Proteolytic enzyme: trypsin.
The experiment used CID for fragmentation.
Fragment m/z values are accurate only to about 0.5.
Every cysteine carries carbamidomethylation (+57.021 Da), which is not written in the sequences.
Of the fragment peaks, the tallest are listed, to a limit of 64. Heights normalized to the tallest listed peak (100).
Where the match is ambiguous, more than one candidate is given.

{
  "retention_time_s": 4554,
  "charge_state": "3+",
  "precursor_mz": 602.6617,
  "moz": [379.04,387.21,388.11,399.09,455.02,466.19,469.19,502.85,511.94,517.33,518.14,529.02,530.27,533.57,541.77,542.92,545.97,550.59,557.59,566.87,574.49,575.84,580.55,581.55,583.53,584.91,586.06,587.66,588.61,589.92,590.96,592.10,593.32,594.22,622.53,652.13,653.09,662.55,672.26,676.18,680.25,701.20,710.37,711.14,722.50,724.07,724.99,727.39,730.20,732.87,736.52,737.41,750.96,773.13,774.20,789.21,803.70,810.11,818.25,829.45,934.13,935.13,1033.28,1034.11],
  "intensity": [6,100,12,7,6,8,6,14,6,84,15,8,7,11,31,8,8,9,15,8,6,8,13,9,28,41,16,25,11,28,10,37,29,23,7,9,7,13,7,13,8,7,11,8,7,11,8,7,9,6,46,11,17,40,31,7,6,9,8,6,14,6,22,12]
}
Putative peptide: SLFNYVPLVPSEEIAK
Match probability: 45%
Neutral mass: 1804.963 Da
Labelled peaks:
  387.21 y7++
  517.33 b9++
  541.77 y10++
  676.18 y6
  724.07 b6
  773.13 y7
  934.13 b8
  935.13 b8 M+1
  1033.28 b9
  1034.11 b9 M+1